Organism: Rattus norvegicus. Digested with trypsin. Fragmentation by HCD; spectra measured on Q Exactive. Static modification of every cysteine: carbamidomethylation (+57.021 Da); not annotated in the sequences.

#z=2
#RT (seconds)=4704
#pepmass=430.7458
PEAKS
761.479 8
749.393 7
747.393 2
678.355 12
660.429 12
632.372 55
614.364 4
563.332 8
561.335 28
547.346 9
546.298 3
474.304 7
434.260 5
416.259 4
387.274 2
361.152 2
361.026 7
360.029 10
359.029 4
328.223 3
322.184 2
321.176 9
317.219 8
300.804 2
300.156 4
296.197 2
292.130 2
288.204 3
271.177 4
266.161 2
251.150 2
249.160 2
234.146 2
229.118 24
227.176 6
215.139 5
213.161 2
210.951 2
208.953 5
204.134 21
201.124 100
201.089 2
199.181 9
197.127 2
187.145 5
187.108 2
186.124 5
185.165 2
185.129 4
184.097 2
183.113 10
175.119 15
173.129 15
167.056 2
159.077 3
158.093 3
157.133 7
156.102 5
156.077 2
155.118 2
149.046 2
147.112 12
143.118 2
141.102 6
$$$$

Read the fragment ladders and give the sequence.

The precursor has m/z 430.7458 and charge 2+, which gives a neutral mass of 859.477 Da.

The y ions, taken from the C-terminus, build up from water plus a proton (19.018):
y1 175.119: +156.101 = R
y2 288.204: +113.085 = L/I
y3 387.274: +99.070 = V
y4 474.304: +87.030 = S
y5 561.335: +87.031 = S
y6 632.372: +71.037 = A
Last y -> MH+ (whole peptide): 228.11 = a mass that would fit D + L/I, or E + V, or M + P

We read the b series from the N-terminus, starting from a proton (1.007):
b2 229.118: +228.111 = a mass that would fit D + L/I, or E + V, or M + P
b3 300.156: +71.038 = A

Reading, N- to C-terminus: {228.111}ASSVLR (unresolved stretches are given as masses). I and L are not distinguished.

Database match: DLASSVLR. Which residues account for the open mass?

Gap 228.111 -> DL (228.111)
Its calculated mass is 859.476 Da, and the precursor gives 859.477.

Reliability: 99%
Assignments: int(LA-CO) 157.133, y1-NH3+ 158.093, int(AS) 159.077, y1+ 175.119, int(LA) 185.129, int(VL-CO) 185.165, int(SV) 187.108, a2+ 201.124, int(VL) 213.161, b2+ 229.118, y2-NH3+ 271.177, y2+ 288.204, b3+ 300.156, y3+ 387.274, y4+ 474.304, y5+ 561.335, y6-H2O+ 614.364, y6+ 632.372
Probably co-isolated: VTLLLSSK (2+), giving y1+ 147.112, y2+ 234.146, y3+ 321.176, y4+ 434.260, y5+ 547.346, y6+ 660.429, y7+ 761.479